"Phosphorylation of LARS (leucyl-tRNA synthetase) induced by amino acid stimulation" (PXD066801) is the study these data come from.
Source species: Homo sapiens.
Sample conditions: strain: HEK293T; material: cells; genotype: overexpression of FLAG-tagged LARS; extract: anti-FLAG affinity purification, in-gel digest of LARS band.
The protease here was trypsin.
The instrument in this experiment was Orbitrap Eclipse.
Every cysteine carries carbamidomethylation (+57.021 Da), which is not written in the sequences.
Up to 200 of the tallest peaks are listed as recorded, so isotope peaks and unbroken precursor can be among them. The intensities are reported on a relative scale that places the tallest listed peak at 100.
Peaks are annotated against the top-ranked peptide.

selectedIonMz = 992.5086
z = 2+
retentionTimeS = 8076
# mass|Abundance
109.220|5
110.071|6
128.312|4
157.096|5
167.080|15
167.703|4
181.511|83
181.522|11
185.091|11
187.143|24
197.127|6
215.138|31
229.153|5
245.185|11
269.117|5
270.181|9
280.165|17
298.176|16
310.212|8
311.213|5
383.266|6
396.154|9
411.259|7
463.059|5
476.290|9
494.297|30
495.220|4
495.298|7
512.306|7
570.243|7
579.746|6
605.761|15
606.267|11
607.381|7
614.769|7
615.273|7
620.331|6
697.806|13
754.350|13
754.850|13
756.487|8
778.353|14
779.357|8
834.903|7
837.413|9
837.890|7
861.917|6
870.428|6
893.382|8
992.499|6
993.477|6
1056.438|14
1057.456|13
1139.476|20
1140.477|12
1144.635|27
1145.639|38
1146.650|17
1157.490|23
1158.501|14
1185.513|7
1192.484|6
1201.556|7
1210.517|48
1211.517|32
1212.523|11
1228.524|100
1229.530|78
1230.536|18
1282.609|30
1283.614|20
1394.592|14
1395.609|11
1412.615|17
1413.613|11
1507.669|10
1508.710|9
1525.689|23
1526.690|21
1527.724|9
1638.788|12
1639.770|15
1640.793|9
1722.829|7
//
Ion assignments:
y2: 245.185
y7: 756.487
b3: 396.154
b6: 778.353
b7: 893.382
b8: 1056.438
b9: 1157.490
b10: 1228.524
b10(2+): 614.769
b12: 1412.615
b13: 1525.689
b14: 1638.788
b15(2+): 870.428
b9-18: 1139.476
b9-18(2+): 570.243
b10-18: 1210.517
b10-18(2+): 605.761
b12-18: 1394.592
b12-18(2+): 697.806
b13-18: 1507.669
b13-18(2+): 754.350
internal PS-28: 157.096
internal PS-18: 167.080
internal PS: 185.091
internal IT-28: 187.143
internal IT-18: 197.127
internal IT: 215.138
internal PSL-18: 280.165
internal PSL: 298.176
internal PSLI: 411.259
internal PSLIT: 512.306
imm H: 110.071
b10-18(2+) M+1: 606.267
b10(2+) M+1: 615.273
b13-18(2+) M+1: 754.850
b6 M+1: 779.357
b9-18 M+1: 1140.477
b9 M+1: 1158.501
b10-18 M+1: 1211.517
b10-18 M+2: 1212.523
b10 M+1: 1229.530
b10 M+2: 1230.536
b12 M+1: 1413.613
b13 M+1: 1526.690
Possible sequences: {"EEHPWVDYTAPSLITLL": "99%"}
Molecular formula: C93H138N20O28
Theoretical neutral mass: 1982.9989 Da
Error: +1.9 ppm
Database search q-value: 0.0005
Protein match: Translation initiation factor eIF2B subunit alpha (EIF2B1, Q14232)
Residues: 268-284
Taxon: Homo sapiens
Peptide ends: one end was not made by the enzyme
Stretches of unproven order: E1-H3, P4-V6, P11-S12